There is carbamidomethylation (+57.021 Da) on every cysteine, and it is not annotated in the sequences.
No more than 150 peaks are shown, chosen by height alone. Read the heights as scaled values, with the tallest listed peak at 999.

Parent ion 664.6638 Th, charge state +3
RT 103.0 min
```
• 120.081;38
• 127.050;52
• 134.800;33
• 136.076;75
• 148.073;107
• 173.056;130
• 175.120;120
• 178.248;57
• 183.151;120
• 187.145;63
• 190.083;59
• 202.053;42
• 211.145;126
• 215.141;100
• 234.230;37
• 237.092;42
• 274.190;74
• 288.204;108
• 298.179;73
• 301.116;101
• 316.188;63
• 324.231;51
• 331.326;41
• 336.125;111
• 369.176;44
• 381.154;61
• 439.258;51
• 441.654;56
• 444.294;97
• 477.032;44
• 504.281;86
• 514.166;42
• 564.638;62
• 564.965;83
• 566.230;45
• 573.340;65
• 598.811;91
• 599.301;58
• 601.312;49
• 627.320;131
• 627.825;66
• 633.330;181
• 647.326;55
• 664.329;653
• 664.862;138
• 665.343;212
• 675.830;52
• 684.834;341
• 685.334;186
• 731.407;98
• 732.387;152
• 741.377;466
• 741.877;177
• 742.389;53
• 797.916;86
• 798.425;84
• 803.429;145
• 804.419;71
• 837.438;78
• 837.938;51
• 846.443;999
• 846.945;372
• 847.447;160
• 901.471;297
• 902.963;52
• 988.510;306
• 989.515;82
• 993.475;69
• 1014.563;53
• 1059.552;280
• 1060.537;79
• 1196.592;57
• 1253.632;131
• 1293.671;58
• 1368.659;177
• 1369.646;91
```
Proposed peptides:
1. GDQPLLN(deam)GHAGQAVESELR | 0.99
Modifications: deamidation on N7
Explained intensity: 64%
Backbone bonds with an ion: 15 of 18
Protein match: Twitchin (unc-22, Q23551)
Taxon: Caenorhabditis elegans
Order not shown by the fragments: G1-D2, G11-Q12, S16-E17
Annotation:
173.056: b2
175.120: y1
183.151: internal PL-CO
211.145: internal PL
288.204: y2
301.116: b3
324.231: internal PLL
381.154: internal N(deam)GHA
439.258: internal PLLN(deam)
504.281: y4
598.811: y11²⁺
627.320: y12²⁺
627.825: y12²⁺ isotope
633.330: y5
675.830: y13-H2O²⁺
684.834: y13²⁺
685.334: y13²⁺ isotope
732.387: y6
741.377: y14²⁺
741.877: y14²⁺ isotope
797.916: y15²⁺
798.425: y15²⁺ isotope
803.429: y7
837.438: y16-H2O²⁺
837.938: y16-H2O²⁺ isotope
846.443: y16²⁺
846.945: y16²⁺ isotope
847.447: y16²⁺ 2nd isotope
901.471: y17-H2O²⁺
988.510: y9
989.515: y9 isotope
1059.552: y10
1253.632: y12
1368.659: y13

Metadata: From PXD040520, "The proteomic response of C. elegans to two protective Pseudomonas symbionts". The sample is from Caenorhabditis elegans. Peptides were produced with trypsin as the protease. Spectra were acquired by HCD fragmentation; the instrument was Orbitrap Fusion Lumos.